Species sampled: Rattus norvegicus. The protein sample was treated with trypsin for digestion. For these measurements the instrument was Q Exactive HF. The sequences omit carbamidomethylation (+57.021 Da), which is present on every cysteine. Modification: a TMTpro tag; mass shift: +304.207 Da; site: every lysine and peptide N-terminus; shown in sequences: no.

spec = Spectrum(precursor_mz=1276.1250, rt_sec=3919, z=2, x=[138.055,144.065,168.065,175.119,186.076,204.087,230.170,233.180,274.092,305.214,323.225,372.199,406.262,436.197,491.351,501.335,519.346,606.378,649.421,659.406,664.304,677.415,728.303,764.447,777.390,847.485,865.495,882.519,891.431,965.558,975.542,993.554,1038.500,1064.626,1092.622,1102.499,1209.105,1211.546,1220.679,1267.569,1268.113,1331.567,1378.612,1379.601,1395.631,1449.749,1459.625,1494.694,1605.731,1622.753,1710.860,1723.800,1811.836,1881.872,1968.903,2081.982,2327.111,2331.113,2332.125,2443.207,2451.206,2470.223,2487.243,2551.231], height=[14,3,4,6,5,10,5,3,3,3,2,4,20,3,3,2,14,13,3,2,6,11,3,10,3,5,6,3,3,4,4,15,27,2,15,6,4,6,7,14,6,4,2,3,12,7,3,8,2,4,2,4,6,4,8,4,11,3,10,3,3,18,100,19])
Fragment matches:
m/z 175.119: y1
m/z 436.197: y3
m/z 728.303: y5
m/z 1102.499: y8
m/z 1331.567: y11
m/z 1459.625: y12
m/z 406.262: b1
m/z 519.346: b2
m/z 606.378: b3
m/z 677.415: b4
m/z 764.447: b5
m/z 865.495: b6
m/z 993.554: b7
m/z 1092.622: b8
m/z 1220.679: b9
m/z 1449.749: b12
m/z 1710.860: b14
m/z 372.199: y3-CH4SO
m/z 664.304: y5-CH4SO
m/z 777.390: y6-CH4SO
m/z 891.431: y7-CH4SO
m/z 1038.500: y8-CH4SO
m/z 1267.569: y11-CH4SO
m/z 1395.631: y12-CH4SO
m/z 1494.694: y13-CH4SO
m/z 1622.753: y14-CH4SO
m/z 1723.800: y15-CH4SO
m/z 1881.872: y17-CH4SO
m/z 1968.903: y18-CH4SO
m/z 2081.982: y19-CH4SO
m/z 501.335: b2-H2O
m/z 659.406: b4-H2O
m/z 847.485: b6-H2O
m/z 975.542: b7-H2O
m/z 491.351: a2
m/z 649.421: a4
m/z 965.558: a7
m/z 1064.626: a8
m/z 2551.231: precursor
m/z 305.214: intact tag
Peptide: TISASTQVQGGDFNLYENM[+15.9949]R (very high)
Modified residues: oxidation on M19 | Calculated monoisotopic mass: 2550.2345 Da | Source protein: Dihydropyrimidinase-related protein 5 (Dpysl5, Q9JHU0) | Species: Rattus norvegicus | Residues the ladder does not order: G10-D12, F13-N14, Y16-E17, N18-M19